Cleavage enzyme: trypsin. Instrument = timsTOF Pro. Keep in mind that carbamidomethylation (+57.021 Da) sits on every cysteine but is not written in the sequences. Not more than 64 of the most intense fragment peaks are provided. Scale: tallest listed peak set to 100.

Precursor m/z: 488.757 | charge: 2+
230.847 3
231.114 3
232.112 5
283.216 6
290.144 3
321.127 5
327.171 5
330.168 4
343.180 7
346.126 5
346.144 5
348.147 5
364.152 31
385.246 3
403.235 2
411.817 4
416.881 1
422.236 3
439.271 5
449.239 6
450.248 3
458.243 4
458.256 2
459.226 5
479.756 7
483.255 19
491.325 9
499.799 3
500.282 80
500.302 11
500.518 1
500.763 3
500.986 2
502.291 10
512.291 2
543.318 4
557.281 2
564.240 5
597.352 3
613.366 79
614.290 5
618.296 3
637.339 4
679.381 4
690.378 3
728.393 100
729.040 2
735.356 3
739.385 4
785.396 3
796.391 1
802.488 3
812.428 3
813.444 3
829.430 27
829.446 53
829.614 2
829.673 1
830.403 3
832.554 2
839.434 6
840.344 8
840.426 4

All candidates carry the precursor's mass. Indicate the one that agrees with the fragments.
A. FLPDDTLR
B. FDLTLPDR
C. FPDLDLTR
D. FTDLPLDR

The answer is FTDLPLDR, option D. b and y ions that find a matching peak: 1 for A, 3 for B, 1 for C and 7 for D.

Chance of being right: 99%
Annotation: 231.114 (b2-H2O), 290.144 (y2), 330.168 (int(TDL)), 346.144 (b3-H2O), 364.152 (b3), 403.235 (y3), 459.226 (b4-H2O), 479.756 (parent-H2O^2), 483.255 (y4-NH3), 500.282 (y4), 613.366 (y5), 728.393 (y6), 812.428 (y7-NH3), 829.446 (y7)